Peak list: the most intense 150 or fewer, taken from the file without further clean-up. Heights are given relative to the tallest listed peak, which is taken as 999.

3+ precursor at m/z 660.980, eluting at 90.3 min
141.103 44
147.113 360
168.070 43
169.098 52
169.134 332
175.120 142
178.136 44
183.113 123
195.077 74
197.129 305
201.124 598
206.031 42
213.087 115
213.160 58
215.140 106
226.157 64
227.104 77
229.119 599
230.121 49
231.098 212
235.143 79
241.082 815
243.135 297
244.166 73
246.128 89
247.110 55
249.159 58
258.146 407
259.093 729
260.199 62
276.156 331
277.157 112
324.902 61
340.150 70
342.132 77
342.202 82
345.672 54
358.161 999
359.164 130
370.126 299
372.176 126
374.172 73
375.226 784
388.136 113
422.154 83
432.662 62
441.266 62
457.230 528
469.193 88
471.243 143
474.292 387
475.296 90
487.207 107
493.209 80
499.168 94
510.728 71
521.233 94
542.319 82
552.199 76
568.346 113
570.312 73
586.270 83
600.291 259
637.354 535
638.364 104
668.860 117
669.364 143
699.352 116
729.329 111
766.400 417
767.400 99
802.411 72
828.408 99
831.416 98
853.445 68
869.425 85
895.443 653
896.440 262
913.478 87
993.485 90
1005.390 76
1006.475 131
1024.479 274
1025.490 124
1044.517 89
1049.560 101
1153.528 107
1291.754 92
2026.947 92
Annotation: 147.113 (y(1) +K), 276.156 (y(2) +E), 375.226 (y(3) +V), 474.292 (y(4) +V), 637.354 (y(5) +Y), 766.400 (y(6) +E), 895.443 (y(7) +E), 1024.479 (y(8) +E), 1153.528 (y(9) +E), 229.119 (b(2) +VE), 358.161 (b(3) +E), 457.230 (b(4) +V), 570.312 (b(5) +L), 699.352 (b(6) +E), 828.408 (b(7) +E), 258.146 (y(2)-H2O), 1006.475 (y(8)-H2O), 340.150 (b(3)-H2O), 201.124 (a(2)), 542.319 (a(5)), 213.160 (internal-VL), 215.140 (internal-LE-CO), 231.098 (internal-EE-CO), 241.082 (internal-EE-H2O), 243.135 (internal-LE), 259.093 (internal-EE), 342.202 (internal-EVL), 370.126 (internal-EEE-H2O), 372.176 (internal-LEE), 388.136 (internal-EEE), 422.154 (internal-EEY), 471.243 (internal-EEVL), 230.121 (b(2) isotope), 277.157 (y(2) isotope), 359.164 (b(3) isotope), 475.296 (y(4) isotope), 767.400 (y(6) isotope), 896.440 (y(7) isotope), 1025.490 (y(8) isotope)
Suggested sequence: VEEVLEEEEEEYVVEK
Reliability: firm
Mods: none; Chemical formula: C86H133N17O36; Bond coverage: 14 of 15; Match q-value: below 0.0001; Species: Mus musculus

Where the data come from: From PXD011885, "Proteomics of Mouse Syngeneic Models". The sample under study is from Mus musculus. The sample: strain: A20; tumor type: B cell lymphoma; extract: membrane-enriched fraction. Protease used: trypsin. Measured on Q Exactive (HCD).